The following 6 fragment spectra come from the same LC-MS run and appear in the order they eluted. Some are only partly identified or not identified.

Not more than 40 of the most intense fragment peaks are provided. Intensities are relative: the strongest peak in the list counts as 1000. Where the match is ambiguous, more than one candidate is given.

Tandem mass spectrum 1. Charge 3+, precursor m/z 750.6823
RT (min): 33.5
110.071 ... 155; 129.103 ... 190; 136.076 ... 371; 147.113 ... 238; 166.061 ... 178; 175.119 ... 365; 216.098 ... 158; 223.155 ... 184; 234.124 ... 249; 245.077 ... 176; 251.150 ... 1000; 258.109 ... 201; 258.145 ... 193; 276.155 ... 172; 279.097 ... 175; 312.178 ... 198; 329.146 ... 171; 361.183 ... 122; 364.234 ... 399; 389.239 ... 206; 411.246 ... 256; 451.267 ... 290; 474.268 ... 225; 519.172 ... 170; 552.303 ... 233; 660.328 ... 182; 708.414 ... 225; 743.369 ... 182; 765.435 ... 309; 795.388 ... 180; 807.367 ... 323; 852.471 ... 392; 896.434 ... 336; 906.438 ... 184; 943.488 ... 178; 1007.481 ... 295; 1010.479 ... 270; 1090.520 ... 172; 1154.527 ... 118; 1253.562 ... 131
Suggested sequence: LHISPSNM(+15.99)TN(+0.98)QNTNEYLEK (confidence 75%) or LHISPSN(+0.98)M(+15.99)TNQNTNEYLEK (confidence 10%) or LHISPSNM(+15.99)TNQ(+0.98)NTNEYLEK (confidence 10%)
The peaks do not settle the modification site.
Peak identities for the leading candidate:
147.113	y1
276.155	y2
389.239	y3
552.303	y4
795.388	y6
1010.479	y8
1253.562	y10
251.150	b2
364.234	b3
451.267	b4
896.434	b8
129.103	y1-H2O
258.145	y2-H2O
223.155	a2
216.098	int NT
110.071	imm H
136.076	imm Y

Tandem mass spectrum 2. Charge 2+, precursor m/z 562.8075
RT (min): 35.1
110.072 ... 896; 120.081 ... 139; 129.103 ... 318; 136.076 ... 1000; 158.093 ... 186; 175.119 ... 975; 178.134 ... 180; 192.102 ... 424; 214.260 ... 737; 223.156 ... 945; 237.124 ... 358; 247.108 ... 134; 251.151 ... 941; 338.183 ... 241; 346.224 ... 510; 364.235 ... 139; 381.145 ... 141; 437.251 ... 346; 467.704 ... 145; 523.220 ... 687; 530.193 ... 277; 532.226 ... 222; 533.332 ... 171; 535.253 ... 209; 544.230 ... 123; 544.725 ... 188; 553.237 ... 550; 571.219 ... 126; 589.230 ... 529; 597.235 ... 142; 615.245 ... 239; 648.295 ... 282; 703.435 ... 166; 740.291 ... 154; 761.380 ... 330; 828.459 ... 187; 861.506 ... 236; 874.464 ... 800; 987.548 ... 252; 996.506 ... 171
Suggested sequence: HLLIGVS(+27.99)SDR (confidence 35%) or HLLIGVSS(+27.99)DR (confidence 35%) or HLIIGVS(+27.99)SDR (confidence 15%) or other (confidence 15%)
Peak identities for the leading candidate:
175.119	y1
648.295	y6
761.380	y7
874.464	y8
987.548	y9
251.151	b2
364.235	b3
158.093	y1-NH3
346.224	b3-H2O
223.156	a2
110.072	imm H

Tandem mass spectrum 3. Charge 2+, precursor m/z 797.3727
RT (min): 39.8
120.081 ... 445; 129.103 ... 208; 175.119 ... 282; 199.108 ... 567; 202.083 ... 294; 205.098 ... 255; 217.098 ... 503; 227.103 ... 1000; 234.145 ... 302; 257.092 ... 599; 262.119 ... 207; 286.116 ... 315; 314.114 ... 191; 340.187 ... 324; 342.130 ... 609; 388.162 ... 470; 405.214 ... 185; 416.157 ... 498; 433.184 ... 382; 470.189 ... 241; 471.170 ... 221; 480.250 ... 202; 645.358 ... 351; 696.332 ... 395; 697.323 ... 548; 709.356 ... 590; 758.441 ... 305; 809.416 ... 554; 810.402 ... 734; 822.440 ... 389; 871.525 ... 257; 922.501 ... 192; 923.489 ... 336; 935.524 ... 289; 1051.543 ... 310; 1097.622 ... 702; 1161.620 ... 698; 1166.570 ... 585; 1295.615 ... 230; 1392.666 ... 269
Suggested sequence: SNPEDQ(+0.98)ILYQTER (confidence 70%) or SNPEDQILYQ(+0.98)TER (confidence 25%)
The peaks do not settle the modification site.
Peak identities for the leading candidate:
175.119	y1
405.214	y3
696.332	y5
809.416	y6
922.501	y7
1051.543	y8
1166.570	y9
1295.615	y10
1392.666	y11
202.083	b2
342.130	int PED
471.170	int PEDQ(+0.98)

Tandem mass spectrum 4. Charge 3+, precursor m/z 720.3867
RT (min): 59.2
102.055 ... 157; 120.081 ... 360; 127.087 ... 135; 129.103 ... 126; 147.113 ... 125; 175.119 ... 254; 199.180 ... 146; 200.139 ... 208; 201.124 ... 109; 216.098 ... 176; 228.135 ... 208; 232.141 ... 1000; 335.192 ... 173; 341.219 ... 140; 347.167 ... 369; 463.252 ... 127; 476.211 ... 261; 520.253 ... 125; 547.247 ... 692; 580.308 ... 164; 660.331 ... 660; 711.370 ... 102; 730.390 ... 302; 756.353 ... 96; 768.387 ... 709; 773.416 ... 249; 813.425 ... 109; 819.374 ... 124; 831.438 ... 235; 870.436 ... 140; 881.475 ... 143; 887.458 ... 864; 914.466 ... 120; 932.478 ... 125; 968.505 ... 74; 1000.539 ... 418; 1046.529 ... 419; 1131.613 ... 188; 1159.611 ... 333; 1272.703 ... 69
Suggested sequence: ERFSPLTTNLINLLAEN(+0.98)GR (confidence 99%)
Chemical formula: C94H155N27O31 | Calculated monoisotopic mass: 2158.1382 Da | Cleavages seen: 14 of 18
Peak identities:
175.119	y1
232.141	y2
347.167	y3
476.211	y4
547.247	y5
660.331	y6
773.416	y7
887.458	y8
1000.539	y9
520.253	b4
730.390	b6
831.438	b7
932.478	b8
1046.529	b9
1159.611	b10
580.308	b10++
1272.703	b11
870.436	y8-NH3
813.425	b7-H2O
914.466	b8-H2O
102.055	a1
1131.613	a10
200.139	int NL-CO
216.098	int TN
228.135	int NL
341.219	int NLI
120.081	imm F

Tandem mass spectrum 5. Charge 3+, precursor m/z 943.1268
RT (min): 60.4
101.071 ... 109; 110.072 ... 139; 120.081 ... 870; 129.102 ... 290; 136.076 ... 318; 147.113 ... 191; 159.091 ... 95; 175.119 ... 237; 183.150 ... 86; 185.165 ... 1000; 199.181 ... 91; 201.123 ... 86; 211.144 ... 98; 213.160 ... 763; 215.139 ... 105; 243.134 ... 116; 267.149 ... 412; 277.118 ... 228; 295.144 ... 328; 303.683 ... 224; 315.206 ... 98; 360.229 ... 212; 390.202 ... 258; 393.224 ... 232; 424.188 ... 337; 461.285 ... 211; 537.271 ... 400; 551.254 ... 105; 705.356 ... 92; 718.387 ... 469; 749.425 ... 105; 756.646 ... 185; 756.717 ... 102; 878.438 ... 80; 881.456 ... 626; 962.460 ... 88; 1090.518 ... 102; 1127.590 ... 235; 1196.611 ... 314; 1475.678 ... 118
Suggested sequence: VIFFELILDNM(+15.99)GEQAQEQEDWKK picked at isotope +1 (confidence 90%)
Chemical formula: C127H192N30O41S | Calculated monoisotopic mass: 2825.3582 Da | Cleavages seen: 9 of 22
Peak identities:
147.113	y1
461.285	y3
705.356	y5
962.460	y7
1090.518	y8
1475.678	y12
213.160	b2
360.229	b3
749.425	b6
129.102	y1-H2O
185.165	a2
390.202	int FEL
424.188	int FFE
537.271	int IFFE
101.071	imm Q
120.081	imm F
159.091	imm W

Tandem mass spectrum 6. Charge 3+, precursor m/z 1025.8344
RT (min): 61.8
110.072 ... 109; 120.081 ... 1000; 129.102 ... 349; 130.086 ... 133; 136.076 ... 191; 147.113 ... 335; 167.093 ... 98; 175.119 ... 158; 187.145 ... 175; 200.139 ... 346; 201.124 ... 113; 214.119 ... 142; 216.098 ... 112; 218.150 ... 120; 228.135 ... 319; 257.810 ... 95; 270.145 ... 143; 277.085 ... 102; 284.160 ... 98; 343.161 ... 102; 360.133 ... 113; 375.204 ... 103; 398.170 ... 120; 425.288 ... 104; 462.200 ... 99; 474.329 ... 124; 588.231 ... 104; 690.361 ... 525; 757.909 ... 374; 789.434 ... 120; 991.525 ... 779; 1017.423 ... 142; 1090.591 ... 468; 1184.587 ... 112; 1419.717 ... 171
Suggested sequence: TLM(+15.99)EDVENSFFLNVNSQVTTVC(+57.02)QALAK picked at isotope +1 (confidence 90%)
Chemical formula: C132H212N34O46S2 | Calculated monoisotopic mass: 3073.4736 Da | Cleavages seen: 7 of 26
Peak identities:
147.113	y1
218.150	y2
690.361	y6
789.434	y7
991.525	y9
1090.591	y10
1419.717	y13
129.102	y1-H2O
130.086	y1-NH3
200.139	y2-H2O
201.124	y2-NH3
588.231	b5-H2O
1017.423	b9-H2O
187.145	a2
214.119	int NV
216.098	int SQ
228.135	int LN
277.085	int M(+15.99)E
343.161	int VEN
360.133	int C(+57.02)QA
375.204	int FLN
462.200	int TTVC(+57.02)
120.081	imm F

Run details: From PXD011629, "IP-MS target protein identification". Antibody cross-linked to CNBr-activated Sepharose 4B, pull-down from membrane or nuclear extracts; target band excised from Coomassie-stained SDS-PAGE, in-gel digested; LC-MS/MS on Q Exactive or LTQ Orbitrap Velos. Digested with trypsin. These are HCD spectra.